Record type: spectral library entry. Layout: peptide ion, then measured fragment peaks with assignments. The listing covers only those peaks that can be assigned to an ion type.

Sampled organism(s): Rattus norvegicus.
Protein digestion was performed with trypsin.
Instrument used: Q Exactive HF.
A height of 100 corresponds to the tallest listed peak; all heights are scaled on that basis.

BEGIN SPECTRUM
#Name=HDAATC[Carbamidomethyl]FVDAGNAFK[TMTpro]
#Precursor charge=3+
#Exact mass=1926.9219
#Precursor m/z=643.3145
#Mass	RelativeIntensity	Annotation
110.071	31	immonium H
120.081	100	immonium F
158.092	7	internal NA-CO
159.076	7	internal DA-CO
172.072	9	internal GN
186.087	4	internal NA
187.071	10	internal DA
198.087	4	b4^2+
215.103	6	internal VD
243.108	11	internal AGN
244.093	3	internal DAG
253.093	21	b2
262.085	5	internal TC[Carbamidomethyl]
299.698	5	y2^2+
305.214	7	intact tag
306.119	8	b3-H2O
314.145	5	internal AGNA
324.130	13	b3
328.627	3	b6^2+
358.135	4	internal DAGN
362.171	6	internal FVD
395.167	17	b4
402.160	7	b7^2+
451.320	97	y1
478.204	17	b5-H2O
496.214	15	b5
522.202	4	internal C[Carbamidomethyl]FVD
598.388	88	y2
628.249	5	a6
638.234	26	b6-H2O
656.245	60	b6
665.777	4	b13^2+
669.425	25	y3
775.318	16	a7
783.468	8	y4
785.302	7	b7-H2O
803.313	68	b7
823.463	9	y5-NH3
840.488	12	y5
874.387	10	a8
894.499	5	y6-NH3
902.381	26	b8
1009.527	7	y7-NH3
1017.409	32	b9
1026.553	5	y7
1088.447	7	b10
1145.467	9	b11
1259.511	3	b12
END SPECTRUM
Confidence in the match: 0.99

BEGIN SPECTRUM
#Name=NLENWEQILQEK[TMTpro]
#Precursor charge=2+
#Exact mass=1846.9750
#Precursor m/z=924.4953
#Mass	RelativeIntensity	Annotation
159.092	12	immonium W
200.139	28	a2
211.108	4	b2-NH3
228.134	25	b2
244.093	6	internal EN
258.108	4	internal EQ
273.135	7	internal NW-CO
301.130	12	internal NW
305.214	9	intact tag
316.129	5	internal WE
357.177	20	b3
412.162	4	internal ENW-H2O
430.172	12	internal ENW
444.188	7	internal WEQ
451.320	53	y1
471.220	9	b4
562.352	6	y2-H2O
580.362	50	y2
640.273	8	b5-NH3
657.300	14	b5
690.411	5	y3-H2O
708.421	59	y3
769.316	5	b6-NH3
821.505	100	y4
934.589	13	y5
1045.623	14	y6-NH3
END SPECTRUM
Confidence in the match: 0.99

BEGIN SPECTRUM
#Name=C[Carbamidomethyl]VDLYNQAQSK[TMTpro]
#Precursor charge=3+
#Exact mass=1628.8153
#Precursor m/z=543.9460
#Mass	RelativeIntensity	Annotation
136.076	91	immonium Y
200.103	6	internal QA
201.123	8	internal DL-CO
229.118	5	internal DL
232.111	48	a2
243.109	10	internal NQ
260.106	18	b2
278.113	11	internal YN
305.214	15	intact tag
375.133	80	b3
392.181	5	internal DLY
406.170	4	internal YNQ
451.320	61	y1
460.222	20	a4
488.217	59	b4
520.341	4	y2-H2O
538.352	100	y2
623.285	16	a5
648.400	19	y3-H2O
649.383	30	y3-NH3
651.280	25	b5
666.410	43	y3
737.447	16	y4
765.323	15	b6
876.356	4	b7-NH3
893.382	5	b7
END SPECTRUM
Confidence in the match: 0.99

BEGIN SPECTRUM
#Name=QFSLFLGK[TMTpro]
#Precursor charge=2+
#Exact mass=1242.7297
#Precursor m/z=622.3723
#Mass	RelativeIntensity	Annotation
120.081	23	immonium F
173.128	5	internal SL-CO
201.123	5	internal SL
233.165	8	internal LF-CO
235.108	3	internal FS
248.139	28	a2
258.124	10	b2-H2O
259.108	11	b2-NH3
261.160	5	internal LF
276.134	25	b2
305.214	5	intact tag
330.181	8	internal FSL-H2O
345.155	25	b3-H2O
346.140	13	b3-NH3
348.192	6	internal FSL
363.166	19	b3
448.255	2	a4
451.320	16	y1
458.240	11	b4-H2O
459.223	7	b4-NH3
476.250	4	b4
508.341	100	y2
605.308	5	b5-H2O
606.290	1	b5-NH3
613.366	4	precursor-H2O^2+
718.390	2	b6-H2O
768.493	46	y4
881.577	11	y5
968.609	16	y6
1115.677	1	y7
END SPECTRUM
Confidence in the match: 0.99

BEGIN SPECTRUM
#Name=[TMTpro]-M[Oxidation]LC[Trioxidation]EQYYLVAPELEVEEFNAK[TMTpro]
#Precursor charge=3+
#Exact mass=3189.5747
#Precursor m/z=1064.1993
#Mass	RelativeIntensity	Annotation
120.081	8	immonium F
136.076	75	immonium Y
169.097	5	internal AP
199.108	6	internal PE-CO
227.103	23	internal PE
243.134	6	internal EL
298.139	9	internal APE
305.215	8	intact tag
340.187	14	internal PEL
451.320	41	y1
452.250	33	b1
469.229	25	internal PELE
501.337	4	b2-CH4SO
522.357	24	y2
565.334	36	b2
568.298	6	internal PELEV
636.400	34	y3
697.340	6	internal PELEVE
716.327	12	b3
781.372	5	b4-CH4SO
783.469	28	y4
817.374	5	a4
845.370	69	b4
895.490	4	y5-NH3
912.511	21	y5
973.429	65	b5
1041.554	34	y6
1072.494	6	b6-CH4SO
1108.499	8	a6
1118.477	8	b6-H2O
1136.492	100	b6
1140.624	17	y7
1269.664	10	y8
1299.555	22	b7
1382.749	5	y9
1608.845	29	y11
1679.879	5	y12
END SPECTRUM
Confidence in the match: 0.90